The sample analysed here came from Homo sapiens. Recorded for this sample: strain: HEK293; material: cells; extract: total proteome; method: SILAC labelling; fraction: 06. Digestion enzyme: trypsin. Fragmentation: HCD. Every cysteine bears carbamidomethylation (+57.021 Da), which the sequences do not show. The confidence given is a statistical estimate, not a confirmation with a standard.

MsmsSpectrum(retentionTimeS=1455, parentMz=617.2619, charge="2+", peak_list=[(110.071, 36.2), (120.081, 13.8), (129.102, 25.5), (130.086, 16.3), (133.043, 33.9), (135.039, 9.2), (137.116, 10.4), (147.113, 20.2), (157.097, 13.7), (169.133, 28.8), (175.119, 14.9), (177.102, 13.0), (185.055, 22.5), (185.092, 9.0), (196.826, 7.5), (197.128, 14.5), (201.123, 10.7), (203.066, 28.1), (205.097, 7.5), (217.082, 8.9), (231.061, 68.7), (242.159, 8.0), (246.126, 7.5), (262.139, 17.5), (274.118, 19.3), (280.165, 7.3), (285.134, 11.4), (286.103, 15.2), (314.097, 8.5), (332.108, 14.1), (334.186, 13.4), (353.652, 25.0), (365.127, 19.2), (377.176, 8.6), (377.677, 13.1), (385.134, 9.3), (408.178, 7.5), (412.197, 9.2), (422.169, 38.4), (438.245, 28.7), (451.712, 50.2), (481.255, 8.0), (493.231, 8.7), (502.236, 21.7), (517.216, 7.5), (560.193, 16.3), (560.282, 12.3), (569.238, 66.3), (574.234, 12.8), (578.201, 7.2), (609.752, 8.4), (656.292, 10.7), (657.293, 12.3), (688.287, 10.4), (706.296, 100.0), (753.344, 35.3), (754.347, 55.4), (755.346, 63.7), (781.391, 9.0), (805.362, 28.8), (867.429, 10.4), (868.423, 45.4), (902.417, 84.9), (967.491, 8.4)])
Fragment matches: 110.071 [imm. H], 120.081 [imm. F], 129.102 [y1-H2O], 130.086 [y1-NH3], 133.043 [imm. C(cam)], 147.113 [y1], 169.133 [PV-CO internal], 197.128 [PV internal], 203.066 [a2], 217.082 [DT internal], 231.061 [b2], 262.139 [y2], 285.134 [HF internal], 314.097 [b3-H2O], 332.108 [b3], 334.186 [PVH internal], 353.652 [y5^2+], 422.169 [y3], 451.712 [y7^2+], 481.255 [PVHF internal], 493.231 [y8-H2O^2+], 502.236 [y8^2+], 560.193 [HFCD internal], 569.238 [y4], 688.287 [y5-H2O], 706.296 [y5], 805.362 [y6], 902.417 [y7]
Plausible peptides: {"DDTPVHFCDK": 0.99}
Elemental formula: C52H76N14O19S | Theoretical neutral mass: 1232.5132 Da | Precursor error: -3.2 ppm | Intensity explained: 59% | Protein: E3 ubiquitin-protein ligase Hakai (CBLL1, Q75N03) | Protein positions: 102-111 | Protein's organism: Homo sapiens